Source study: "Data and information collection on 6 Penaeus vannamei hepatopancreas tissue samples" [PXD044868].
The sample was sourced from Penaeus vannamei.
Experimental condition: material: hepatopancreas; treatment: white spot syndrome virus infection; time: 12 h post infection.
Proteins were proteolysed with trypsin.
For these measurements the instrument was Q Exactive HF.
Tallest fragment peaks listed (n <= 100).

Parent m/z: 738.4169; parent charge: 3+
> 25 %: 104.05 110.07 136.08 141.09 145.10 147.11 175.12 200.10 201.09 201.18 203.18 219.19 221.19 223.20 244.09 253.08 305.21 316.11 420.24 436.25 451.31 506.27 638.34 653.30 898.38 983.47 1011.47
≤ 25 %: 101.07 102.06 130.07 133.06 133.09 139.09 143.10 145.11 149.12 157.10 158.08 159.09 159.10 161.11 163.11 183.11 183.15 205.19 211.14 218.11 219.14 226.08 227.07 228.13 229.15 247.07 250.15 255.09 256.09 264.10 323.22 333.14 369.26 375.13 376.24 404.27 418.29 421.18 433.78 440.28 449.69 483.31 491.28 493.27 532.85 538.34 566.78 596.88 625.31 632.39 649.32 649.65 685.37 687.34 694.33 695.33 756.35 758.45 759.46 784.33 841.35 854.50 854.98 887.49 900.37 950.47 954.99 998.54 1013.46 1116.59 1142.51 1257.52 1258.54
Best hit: [iTRAQ8plex]-K[iTRAQ8plex]EVVQALESDPSFR
Estimated probability: 0.65
Not ruled out: none
Observed mass: 2212.229 Da
What each peak is:
mz,ion
175.12,y1
506.27,y4
950.47,y8
369.26,b1^2
433.78,b2^2
483.31,b3^2
532.85,b4^2
596.88,b5^2
632.39,b6^2
854.50,b10^2
101.07,Q immonium
102.06,E immonium